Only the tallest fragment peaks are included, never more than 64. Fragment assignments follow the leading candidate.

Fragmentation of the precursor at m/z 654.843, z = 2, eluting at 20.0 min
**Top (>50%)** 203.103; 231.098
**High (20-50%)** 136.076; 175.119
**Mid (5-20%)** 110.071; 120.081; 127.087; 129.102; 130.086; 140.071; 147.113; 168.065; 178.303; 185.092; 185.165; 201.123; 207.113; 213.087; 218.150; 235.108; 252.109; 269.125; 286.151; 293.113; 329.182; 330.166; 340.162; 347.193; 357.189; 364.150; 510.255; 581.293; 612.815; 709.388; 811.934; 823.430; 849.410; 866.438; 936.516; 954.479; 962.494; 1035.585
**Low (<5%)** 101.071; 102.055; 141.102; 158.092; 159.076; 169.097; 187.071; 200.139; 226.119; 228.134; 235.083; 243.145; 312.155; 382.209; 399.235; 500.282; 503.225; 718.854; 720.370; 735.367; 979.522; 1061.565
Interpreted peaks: 102.06 immonium E, 129.10 y1-H2O, 130.09 y1-NH3, 136.08 immonium Y, 147.11 y1, 200.14 y2-H2O, 201.12 y2-NH3, 203.10 a2, 207.11 internal-AY-CO, 213.09 b2-H2O, 218.15 y2, 228.13 internal-IN, 231.10 b2, 235.11 internal-AY, 243.15 internal-K(carb)A, 286.15 internal-NK(carb), 293.11 internal-YE, 312.16 b3-H2O, 329.18 y3-H2O, 330.17 b3, 347.19 y3, 357.19 internal-NK(carb)A, 364.15 internal-AYE, 399.24 internal-INK(carb), 510.26 y4, 581.29 y5, 735.37 y6-NH3, 849.41 y7-NH3, 866.44 y7, 962.49 b8, 979.52 y8, 1061.57 y9-NH3
Best match: TEVINK(carb)AYEAK
Conf.: 75%
Alternatives: none

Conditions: organism=Scylla paramamosain. Label-free proteomics of mud crab gills to study responses to low (5 ppt) and high (33 ppt) salinity compared with 25 ppt control, after 6 hours and 10 days of exposure. Three individuals per group were sampled. Cleavage enzyme: trypsin. Spectra were recorded on Orbitrap Fusion Lumos using HCD fragmentation.